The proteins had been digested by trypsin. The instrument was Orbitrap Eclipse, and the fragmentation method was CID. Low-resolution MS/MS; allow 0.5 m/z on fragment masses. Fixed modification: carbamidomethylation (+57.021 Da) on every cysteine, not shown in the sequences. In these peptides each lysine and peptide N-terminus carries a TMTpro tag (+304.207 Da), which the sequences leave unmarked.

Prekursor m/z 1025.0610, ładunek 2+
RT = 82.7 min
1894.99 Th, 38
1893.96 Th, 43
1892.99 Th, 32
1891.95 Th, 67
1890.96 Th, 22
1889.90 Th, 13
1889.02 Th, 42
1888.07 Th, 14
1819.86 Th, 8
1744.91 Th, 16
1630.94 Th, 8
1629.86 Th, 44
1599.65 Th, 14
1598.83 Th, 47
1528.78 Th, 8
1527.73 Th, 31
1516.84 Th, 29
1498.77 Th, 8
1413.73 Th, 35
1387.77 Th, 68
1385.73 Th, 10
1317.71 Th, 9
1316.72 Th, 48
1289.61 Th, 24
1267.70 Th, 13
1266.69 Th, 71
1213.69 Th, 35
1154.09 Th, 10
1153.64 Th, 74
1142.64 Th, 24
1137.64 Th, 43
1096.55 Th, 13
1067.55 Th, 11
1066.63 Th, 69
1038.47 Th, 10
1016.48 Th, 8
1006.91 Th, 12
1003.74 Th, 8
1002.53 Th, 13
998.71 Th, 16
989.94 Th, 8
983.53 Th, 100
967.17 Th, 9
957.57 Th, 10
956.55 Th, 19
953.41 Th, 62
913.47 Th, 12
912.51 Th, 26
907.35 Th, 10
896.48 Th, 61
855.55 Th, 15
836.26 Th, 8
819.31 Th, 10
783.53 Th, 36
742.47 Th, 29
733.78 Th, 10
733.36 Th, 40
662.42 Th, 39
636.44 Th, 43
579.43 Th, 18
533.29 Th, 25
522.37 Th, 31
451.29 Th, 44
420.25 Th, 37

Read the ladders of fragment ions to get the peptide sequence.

With m/z 1025.0610 and charge 2+, the precursor has a neutral mass of 2048.107 Da.

y series, C-terminal residue first, counted from water plus a proton (19.018):
y1 451.29: +432.27 = K(+304.21)
y2 522.37: +71.08 = A
y3 636.44: +114.07 = N
y4 783.53: +147.09 = F
y5 912.51: +128.98 = E
y6 983.53: +71.02 = A
y7 1096.55: +113.02 = L/I
y8 1153.64: +57.09 = G
y9 1316.72: +163.08 = Y
y10 1387.77: +71.05 = A
y11 1516.84: +129.07 = E
y12 1629.86: +113.02 = L/I
Interval from the last y ion to the full peptide (MH+): 419.25 = D with the terminal +304.21

b series, read from the N-terminus, beginning at a proton (1.007):
b1 420.25: +419.24 = D with the terminal +304.21
b2 533.29: +113.04 = L/I
b3 662.42: +129.13 = E
b4 733.36: +70.94 = A
b5 896.48: +163.12 = Y
b6 953.41: +56.93 = G
b7 1066.63: +113.22 = L/I
b8 1137.64: +71.01 = A
b9 1266.69: +129.05 = E
b10 1413.73: +147.04 = F
b11 1527.73: +114.00 = N
b12 1598.83: +71.10 = A
What remains between the final b ion and the whole peptide (MH+, less water)? 432.27 = K(+304.21)

The matched sequence, DIEAYGIAEFNAK, has a theoretical mass of 2048.108 Da. Note that the steps do not separate L from I.

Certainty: 99%
Ion assignments:
b1	420.25
y1	451.29
y2	522.37
b2	533.29
y3	636.44
b3	662.42
b4	733.36
y4	783.53
b5	896.48
y5	912.51
y5 M+1	913.47
b6	953.41
y6	983.53
b7	1066.63
b7 M+1	1067.55
y7	1096.55
b8	1137.64
y8	1153.64
b9	1266.69
b9 M+1	1267.70
y9	1316.72
y9 M+1	1317.71
a10	1385.73
y10	1387.77
b10	1413.73
y11-H2O	1498.77
y11	1516.84
b11	1527.73
b11 M+1	1528.78
b12	1598.83
b12 M+1	1599.65
y12	1629.86
y12 M+1	1630.94